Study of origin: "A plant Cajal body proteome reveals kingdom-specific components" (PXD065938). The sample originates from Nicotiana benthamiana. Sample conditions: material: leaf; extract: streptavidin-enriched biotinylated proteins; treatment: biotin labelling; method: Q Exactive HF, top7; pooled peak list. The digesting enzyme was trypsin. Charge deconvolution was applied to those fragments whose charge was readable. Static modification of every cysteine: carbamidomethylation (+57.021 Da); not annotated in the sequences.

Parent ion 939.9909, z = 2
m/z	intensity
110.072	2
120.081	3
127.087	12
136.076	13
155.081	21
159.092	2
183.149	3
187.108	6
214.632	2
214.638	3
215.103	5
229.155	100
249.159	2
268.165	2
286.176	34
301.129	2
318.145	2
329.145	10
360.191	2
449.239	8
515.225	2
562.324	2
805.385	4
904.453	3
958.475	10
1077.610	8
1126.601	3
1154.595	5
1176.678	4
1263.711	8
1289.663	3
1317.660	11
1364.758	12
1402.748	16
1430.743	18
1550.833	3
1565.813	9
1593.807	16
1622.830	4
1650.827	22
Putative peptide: DVNWTSVRPVYIYGPL
How sure: confident, 99%
Molecular formula: C89H131N21O24
Theoretical neutral mass: 1877.9676 Da
Precursor error: -0.2 ppm
Backbone bonds with an ion: 12 of 15
Precursor neutral mass: 1877.967 Da
Labelled peaks: y2 at 229.155, y3 at 286.176, b14 at 1650.827, int(GP) at 155.081, b12 at 1430.743, a12 at 1402.748, b13 at 1593.807, Imm-Y at 136.076, int(GP-CO) at 127.087, y12 at 1364.758, b11 at 1317.660, b3 at 329.145, b8 at 958.475, a13 at 1565.813, y4 at 449.239, y11 at 1263.711, y9 at 1077.610, a2 at 187.108, b10 at 1154.595, b2 at 215.103, y10 at 1176.678, a14 at 1622.830, a11 at 1289.663, a10 at 1126.601, y13 at 1550.833, int(YGP) at 318.145, Imm-W at 159.092, int(NW) at 301.129, y5 at 562.324, y3-H2O at 268.165, int(PVY) at 360.191, b4 at 515.225